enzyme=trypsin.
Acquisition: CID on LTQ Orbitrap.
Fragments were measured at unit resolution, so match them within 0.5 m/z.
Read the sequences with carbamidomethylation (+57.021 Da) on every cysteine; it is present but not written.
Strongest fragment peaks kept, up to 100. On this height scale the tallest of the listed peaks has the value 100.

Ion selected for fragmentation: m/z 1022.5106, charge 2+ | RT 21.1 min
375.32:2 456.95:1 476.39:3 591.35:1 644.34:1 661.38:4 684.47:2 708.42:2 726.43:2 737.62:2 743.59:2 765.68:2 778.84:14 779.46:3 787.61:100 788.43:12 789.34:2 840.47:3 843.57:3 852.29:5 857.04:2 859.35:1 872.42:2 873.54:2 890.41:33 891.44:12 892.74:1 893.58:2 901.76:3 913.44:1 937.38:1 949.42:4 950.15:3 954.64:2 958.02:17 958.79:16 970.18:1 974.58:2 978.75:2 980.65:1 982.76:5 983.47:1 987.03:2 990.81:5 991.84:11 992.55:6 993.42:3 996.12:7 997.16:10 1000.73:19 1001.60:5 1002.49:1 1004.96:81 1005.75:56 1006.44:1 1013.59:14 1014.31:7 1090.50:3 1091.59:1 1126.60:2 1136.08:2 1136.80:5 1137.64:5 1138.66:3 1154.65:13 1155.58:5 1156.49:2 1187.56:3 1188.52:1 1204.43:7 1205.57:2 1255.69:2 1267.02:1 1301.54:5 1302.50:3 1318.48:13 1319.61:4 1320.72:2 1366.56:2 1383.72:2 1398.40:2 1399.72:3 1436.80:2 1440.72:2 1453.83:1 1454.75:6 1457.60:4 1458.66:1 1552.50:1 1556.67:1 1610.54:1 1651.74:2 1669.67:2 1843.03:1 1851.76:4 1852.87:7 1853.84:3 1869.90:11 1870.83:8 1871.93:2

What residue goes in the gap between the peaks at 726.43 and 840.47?
Spacing 114.04 -> asparagine (N), residue mass 114.04.

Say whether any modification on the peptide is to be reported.
No, nothing to report.

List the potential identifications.
ELVEVRNNAETQANTAER (confidence 0.99)

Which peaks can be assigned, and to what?
787.61 = y14++, 890.41 = y8+, 958.02 = y17++, 778.84 = y14-H2O++ or y14-NH3++, 1013.59 = precursor-H2O++, 1154.65 = b10+, 1318.48 = y12+, 891.44 = y8+ isotope, 1869.90 = b17+, 1870.83 = b17+ isotope, 1852.87 = b17-NH3+, 1204.43 = y11+, 1454.75 = b13+, 1155.58 = b10+ isotope, 1301.54 = y12-NH3+, 1851.76 = b17-H2O+, 1319.61 = y12+ isotope, 661.38 = y6+, 1457.60 = y13-NH3+, 1090.50 = y10+, 1187.56 = y11-NH3+, 1302.50 = y12-NH3+ isotope, 476.39 = y4+, 1853.84 = b17-NH3+ isotope, 840.47 = b7+, 1126.60 = a10+, 726.43 = b6+, 1255.69 = b11+, 1366.56 = b12-NH3+, 708.42 = b6-H2O+, 1205.57 = y11+ isotope, 1188.52 = y11-NH3+ isotope, 1458.66 = y13-NH3+ isotope, 1091.59 = y10+ isotope

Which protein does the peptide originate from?
Heat shock 70 kDa protein, mitochondrial, putative (Tb06.4F7.750, Q585X3), residues 551 to 568.